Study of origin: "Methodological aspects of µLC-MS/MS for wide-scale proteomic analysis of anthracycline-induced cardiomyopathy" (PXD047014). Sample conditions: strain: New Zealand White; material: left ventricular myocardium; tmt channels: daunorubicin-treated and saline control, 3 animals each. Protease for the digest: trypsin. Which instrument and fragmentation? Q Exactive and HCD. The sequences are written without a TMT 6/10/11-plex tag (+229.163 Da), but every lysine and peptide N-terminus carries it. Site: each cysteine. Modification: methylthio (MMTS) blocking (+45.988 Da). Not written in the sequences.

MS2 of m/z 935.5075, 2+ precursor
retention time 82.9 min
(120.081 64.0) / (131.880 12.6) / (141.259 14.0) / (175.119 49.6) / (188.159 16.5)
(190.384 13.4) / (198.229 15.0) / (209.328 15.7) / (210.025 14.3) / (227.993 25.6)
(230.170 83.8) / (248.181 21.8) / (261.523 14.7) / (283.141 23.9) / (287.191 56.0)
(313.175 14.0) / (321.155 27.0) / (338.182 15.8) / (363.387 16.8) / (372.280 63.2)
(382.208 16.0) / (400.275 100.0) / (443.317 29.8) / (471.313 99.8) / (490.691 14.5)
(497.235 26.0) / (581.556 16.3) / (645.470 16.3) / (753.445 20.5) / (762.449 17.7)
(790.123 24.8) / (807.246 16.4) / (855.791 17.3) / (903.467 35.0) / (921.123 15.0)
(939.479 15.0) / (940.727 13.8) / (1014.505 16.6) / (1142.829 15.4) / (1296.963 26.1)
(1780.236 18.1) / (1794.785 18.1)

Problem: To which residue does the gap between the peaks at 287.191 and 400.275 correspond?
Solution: The gap equals 113.084 and corresponds to leucine or isoleucine (L/I), which has a residue mass of 113.084.

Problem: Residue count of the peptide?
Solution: The peptide is 15 residues long.

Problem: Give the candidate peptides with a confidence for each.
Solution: GLAPANVDFAFSLYR
Match confidence: near certain, 99%
Other contenders: none found

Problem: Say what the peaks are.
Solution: y1 +R at 175.119 | y2 +Y at 338.182 | y7 at 903.467 | b1 +G at 287.191 | b2 +L at 400.275 | b3 +A at 471.313 | b6 +PAN at 753.445 | y2-NH3 at 321.155 | a2 at 372.280 | a3 at 443.317 | internal-PAN at 283.141 | internal-PANV at 382.208 | internal-PANVD at 497.235 | immonium F at 120.081 | intact tag at 230.170